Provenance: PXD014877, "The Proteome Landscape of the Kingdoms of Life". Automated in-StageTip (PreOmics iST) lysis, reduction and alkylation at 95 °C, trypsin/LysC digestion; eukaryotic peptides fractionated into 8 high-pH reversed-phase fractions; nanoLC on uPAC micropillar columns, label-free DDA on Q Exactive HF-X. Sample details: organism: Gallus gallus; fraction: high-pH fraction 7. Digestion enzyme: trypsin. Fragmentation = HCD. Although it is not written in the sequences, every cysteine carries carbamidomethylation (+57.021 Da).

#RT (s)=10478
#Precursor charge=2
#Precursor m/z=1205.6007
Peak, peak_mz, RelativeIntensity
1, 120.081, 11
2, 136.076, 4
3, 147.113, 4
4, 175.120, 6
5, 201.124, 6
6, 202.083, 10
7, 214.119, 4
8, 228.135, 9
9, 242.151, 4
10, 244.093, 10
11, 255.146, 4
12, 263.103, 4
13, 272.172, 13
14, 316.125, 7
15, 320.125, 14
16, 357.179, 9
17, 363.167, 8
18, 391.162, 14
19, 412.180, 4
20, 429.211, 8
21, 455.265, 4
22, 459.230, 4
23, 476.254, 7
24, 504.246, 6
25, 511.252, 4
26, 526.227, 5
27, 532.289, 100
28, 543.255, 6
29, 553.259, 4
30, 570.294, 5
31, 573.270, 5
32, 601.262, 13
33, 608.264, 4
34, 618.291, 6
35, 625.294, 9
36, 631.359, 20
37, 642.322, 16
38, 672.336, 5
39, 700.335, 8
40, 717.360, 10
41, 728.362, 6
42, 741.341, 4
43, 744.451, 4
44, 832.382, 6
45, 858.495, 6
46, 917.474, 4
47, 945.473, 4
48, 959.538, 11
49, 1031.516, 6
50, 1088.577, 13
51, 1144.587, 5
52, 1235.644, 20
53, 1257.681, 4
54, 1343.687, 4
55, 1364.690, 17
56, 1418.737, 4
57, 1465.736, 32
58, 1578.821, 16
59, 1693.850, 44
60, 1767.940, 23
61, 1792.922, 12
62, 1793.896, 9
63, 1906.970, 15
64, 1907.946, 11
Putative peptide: FDGAINVDITEFQ(+0.98)TNLVPYPR
Match confidence: tentative, 50%
Alternative assignments: FDGALNVDLTEFQ(+0.98)TNLVPYPR [tentative, 50%]
Precursor neutral mass: 2409.187 Da
Assigned peaks for the first candidate:
175.120	y1
272.172	y2
532.289	y4
631.359	y5
744.451	y6
858.495	y7
959.538	y8
1088.577	y9
1235.644	y10
1364.690	y11
1465.736	y12
1578.821	y13
1693.850	y14
1792.922	y15
1906.970	y16
263.103	b2
320.125	b3
391.162	b4
504.246	b5
618.291	b6
717.360	b7
832.382	b8
945.473	b9
255.146	y2-NH3
601.262	b6-NH3
700.335	b7-NH3
363.167	a4
476.254	a5
917.474	a9
214.119	int(NV)
228.135	int(IN)
242.151	int(GAI)
244.093	int(DGA)
357.179	int(DGAI)
120.081	Imm-F
136.076	Imm-Y